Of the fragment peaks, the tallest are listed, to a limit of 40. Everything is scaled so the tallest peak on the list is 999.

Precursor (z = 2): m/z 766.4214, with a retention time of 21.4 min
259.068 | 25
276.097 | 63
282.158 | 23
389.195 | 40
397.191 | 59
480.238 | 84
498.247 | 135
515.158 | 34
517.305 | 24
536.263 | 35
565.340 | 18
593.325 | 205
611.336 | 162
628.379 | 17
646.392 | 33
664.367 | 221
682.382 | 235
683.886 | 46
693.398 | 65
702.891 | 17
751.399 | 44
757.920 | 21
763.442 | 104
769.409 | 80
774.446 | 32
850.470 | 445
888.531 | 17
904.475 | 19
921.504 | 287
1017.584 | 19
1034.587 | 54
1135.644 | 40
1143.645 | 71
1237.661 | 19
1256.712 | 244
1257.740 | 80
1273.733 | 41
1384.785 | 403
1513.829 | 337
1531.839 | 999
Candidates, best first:
- (+26)-LAADTLASVKFIQE	85%
Modified residues: an acetaldehyde adduct on the N-terminus | Cleavages seen: 10 of 13 | Neutral mass: 1530.828 Da
Labelled peaks: 480.238 = b5-H2O, 498.247 = b5, 536.263 = y4, 593.325 = b6-H2O, 611.336 = b6, 664.367 = y5, 682.382 = b7, 683.886 = b13-H2O++, 751.399 = b8-H2O, 757.920 = parent-NH3++, 763.442 = y6, 769.409 = b8, 850.470 = y7, 904.475 = y8-NH3, 921.504 = y8, 1034.587 = y9, 1135.644 = y10, 1143.645 = b11, 1256.712 = b12, 1384.785 = b13, 1531.839 = parent

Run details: Biological source: Caenorhabditis elegans. Mixed-stage worm extracts; EEF-1A enriched on strong cation exchange spin columns, gel band (~50 kDa) excised, in-gel chymotrypsin or Glu-C digestion, C18 desalting; nanoLC-MS/MS on Q Exactive or timsTOF Pro. Digestion was done with Glu-C.